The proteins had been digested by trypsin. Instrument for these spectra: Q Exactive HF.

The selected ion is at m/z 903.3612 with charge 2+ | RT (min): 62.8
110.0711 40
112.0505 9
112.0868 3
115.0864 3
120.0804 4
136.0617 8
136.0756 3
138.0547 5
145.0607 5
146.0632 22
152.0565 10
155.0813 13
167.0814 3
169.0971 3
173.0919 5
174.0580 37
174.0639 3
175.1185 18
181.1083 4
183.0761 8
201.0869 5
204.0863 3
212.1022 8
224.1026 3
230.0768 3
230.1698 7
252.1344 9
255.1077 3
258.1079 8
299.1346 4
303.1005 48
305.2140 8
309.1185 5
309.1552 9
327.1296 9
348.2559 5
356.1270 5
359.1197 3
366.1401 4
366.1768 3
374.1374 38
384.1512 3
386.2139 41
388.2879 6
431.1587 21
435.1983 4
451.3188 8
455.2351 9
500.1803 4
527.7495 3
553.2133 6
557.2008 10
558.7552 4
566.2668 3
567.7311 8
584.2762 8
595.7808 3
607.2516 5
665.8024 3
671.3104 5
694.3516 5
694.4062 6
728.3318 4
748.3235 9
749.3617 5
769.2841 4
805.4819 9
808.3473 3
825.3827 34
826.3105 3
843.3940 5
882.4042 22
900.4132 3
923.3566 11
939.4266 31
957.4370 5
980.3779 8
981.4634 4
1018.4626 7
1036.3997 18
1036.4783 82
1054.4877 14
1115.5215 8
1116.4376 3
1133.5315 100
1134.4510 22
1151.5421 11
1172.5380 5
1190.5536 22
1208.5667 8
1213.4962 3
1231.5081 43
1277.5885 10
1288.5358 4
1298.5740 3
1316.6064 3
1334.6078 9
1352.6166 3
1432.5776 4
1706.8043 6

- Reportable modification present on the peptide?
  Yes, namely acetylation on the N-terminus and phosphorylation on S15.

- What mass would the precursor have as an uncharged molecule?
  It is 1804.708 Da, since (m/z − 1.00728) × 2 gives that value.

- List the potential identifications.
  [+42.0106]-MEAGSGPPGGPGSES[+79.9663]PNR, 0.99

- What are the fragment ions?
  175.1185 y1+ | 386.2139 y3+ | 553.2133 y4+ | 769.2841 y6+ | 826.3105 y7+ | 923.3566 y8+ | 980.3779 y9+ | 1134.4510 y11+ | 567.7311 y11++ | 1231.5081 y12+ | 1288.5358 y13+ | 1432.5776 y15+ | 174.0580 b1+ | 303.1005 b2+ | 374.1374 b3+ | 431.1587 b4+ | 455.2351 y4-H3PO4+ | 584.2762 y5-H3PO4+ | 671.3104 y6-H3PO4+ | 728.3318 y7-H3PO4+ | 825.3827 y8-H3PO4+ | 882.4042 y9-H3PO4+ | 939.4266 y10-H3PO4+ | 1036.4783 y11-H3PO4+ | 1116.4376 y11-H2O+ | 1133.5315 y12-H3PO4+ | 1213.4962 y12-H2O+ | 607.2516 y12-H2O++ | 1190.5536 y13-H3PO4+ | 595.7808 y13-H3PO4++ | 1277.5885 y14-H3PO4+ | 1334.6078 y15-H3PO4+ | 356.1270 b3-H2O+ | 500.1803 b5-H2O+ | 557.2008 b6-H2O+ | 146.0632 a1+ | 145.0607 int. GS | 155.0813 int. GP | 173.0919 int. EA-CO | 183.0761 int. EA-H2O | 201.0869 int. EA | 212.1022 int. PN | 252.1344 int. GPP | 258.1079 int. EAG | 299.1346 int. GSGP | 309.1552 int. GPPG | 366.1768 int. PGGPG | 112.0868 imm(R-NH3)